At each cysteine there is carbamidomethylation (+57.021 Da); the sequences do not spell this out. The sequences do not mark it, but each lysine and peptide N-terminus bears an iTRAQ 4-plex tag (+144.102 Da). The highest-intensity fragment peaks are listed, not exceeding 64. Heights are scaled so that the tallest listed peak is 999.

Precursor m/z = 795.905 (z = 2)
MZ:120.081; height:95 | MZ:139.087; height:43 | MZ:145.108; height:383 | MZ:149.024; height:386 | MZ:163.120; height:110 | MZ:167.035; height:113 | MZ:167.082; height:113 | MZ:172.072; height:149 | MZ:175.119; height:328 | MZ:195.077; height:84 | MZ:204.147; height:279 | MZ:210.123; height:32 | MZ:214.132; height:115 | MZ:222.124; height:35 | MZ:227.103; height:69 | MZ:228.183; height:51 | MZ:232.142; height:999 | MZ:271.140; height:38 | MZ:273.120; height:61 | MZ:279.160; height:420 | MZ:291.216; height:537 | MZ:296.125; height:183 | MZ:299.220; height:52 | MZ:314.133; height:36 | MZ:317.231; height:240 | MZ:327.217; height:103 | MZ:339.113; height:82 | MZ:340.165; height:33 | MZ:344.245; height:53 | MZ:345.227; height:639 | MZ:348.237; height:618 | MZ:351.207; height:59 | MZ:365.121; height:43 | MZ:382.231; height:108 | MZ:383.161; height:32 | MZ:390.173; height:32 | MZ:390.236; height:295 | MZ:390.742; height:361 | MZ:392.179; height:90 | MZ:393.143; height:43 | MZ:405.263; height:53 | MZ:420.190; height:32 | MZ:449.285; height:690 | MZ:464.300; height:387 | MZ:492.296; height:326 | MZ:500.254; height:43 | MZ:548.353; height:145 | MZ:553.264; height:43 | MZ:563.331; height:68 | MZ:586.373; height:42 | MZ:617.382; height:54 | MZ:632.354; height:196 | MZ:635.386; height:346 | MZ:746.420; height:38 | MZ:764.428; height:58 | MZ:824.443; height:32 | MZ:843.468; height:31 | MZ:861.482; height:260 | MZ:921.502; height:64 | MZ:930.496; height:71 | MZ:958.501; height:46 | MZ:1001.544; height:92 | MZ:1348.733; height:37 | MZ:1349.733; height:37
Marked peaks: y1 +K 291.216, y2 +G 348.237, y3 +T 449.285, y4 +V 548.353, y5 +S 635.386, y6 +E 764.428, y7 +P 861.482, b1 +S 232.142, b2 +I 345.227, b3 +F 492.296, b4 +A 563.331, y6-H2O 746.420, y7-H2O 843.468, y8-H3PO4 930.496, y9-H3PO4 1001.544, b2-H2O 327.217, b5-H3PO4 632.354, a1 204.147, a2 317.231, a3 464.300, internal PE 227.103, internal PES-H2O 296.125, internal PES 314.133, imm F 120.081, intact tag 145.108
Best candidate: SIFAS[Phospho]PESVTGK
Reliability: 0.99
Other contenders: none
PTMs: phosphorylation on S5; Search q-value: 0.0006; Protein: Survival of motor neuron-related-splicing factor 30 (SMNDC1, O75940)

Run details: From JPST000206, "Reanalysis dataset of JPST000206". Sampled organism(s): Homo sapiens. Quantitative phosphoproteomics comparing a metastatic clone of the colorectal cancer cell line HCT116 with its non-metastatic parent clone. Sample conditions: strain: HCT116; material: cells; extract: IMAC phosphopeptide enrichment; itraq mix: metastatic clone (116, 117) and non-metastatic parent clone (114, 115). The peptides come from proteins digested with trypsin. Source instrument: LTQ Orbitrap Velos.